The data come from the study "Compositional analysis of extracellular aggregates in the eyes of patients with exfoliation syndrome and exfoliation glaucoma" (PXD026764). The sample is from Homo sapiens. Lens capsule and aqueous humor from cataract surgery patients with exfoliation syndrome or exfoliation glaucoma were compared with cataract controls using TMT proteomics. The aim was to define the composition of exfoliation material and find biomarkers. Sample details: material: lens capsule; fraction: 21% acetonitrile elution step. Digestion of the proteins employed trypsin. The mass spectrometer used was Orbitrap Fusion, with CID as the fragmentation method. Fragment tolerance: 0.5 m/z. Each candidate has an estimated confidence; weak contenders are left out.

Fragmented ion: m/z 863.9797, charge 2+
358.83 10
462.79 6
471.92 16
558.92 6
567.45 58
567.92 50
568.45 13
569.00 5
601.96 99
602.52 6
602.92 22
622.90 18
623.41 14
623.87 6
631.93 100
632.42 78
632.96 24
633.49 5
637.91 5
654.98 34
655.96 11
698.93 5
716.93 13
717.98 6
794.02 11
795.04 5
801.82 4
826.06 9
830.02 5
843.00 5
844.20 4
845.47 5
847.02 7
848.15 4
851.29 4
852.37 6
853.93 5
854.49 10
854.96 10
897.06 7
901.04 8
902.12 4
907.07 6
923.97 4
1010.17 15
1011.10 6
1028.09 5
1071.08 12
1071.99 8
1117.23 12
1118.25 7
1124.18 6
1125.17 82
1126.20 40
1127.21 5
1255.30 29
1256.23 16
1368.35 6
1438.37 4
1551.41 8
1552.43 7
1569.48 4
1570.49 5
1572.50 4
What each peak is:
- 601.96: y6
- 716.93: y7 +D
- 830.02: y8 +L
- 901.04: y9 +A
- 1255.30: y12 +PQE
- 1368.35: y13 +L
- 358.83: b1 +(tmt)-E
- 471.92: b2 +L
- 569.00: b3 +P
- 826.06: b5 +QE
- 897.06: b6 +A
- 1010.17: b7 +L
- 1125.17: b8 +D
- 698.93: y7-H2O
- 854.49: p-H2O^2
- 717.98: y7 isotope
- 902.12: y9 isotope
- 1011.10: b7 isotope
- 1126.20: b8 isotope
- 1256.23: y12 isotope
Proposed sequence: (tmt)-ELPQEALDGLGSLR
ID confidence: 0.95
Lower-ranked matches: none in contention
Formula: C72[13C]4H128N19[15N]O25
Intensity explained: 39%
Bond coverage: 7 of 13
Protein: Chondroadherin-like protein (CHADL, Q6NUI6)
Taxon: Homo sapiens
Stretches of unproven order: Q4-E5, G9-R14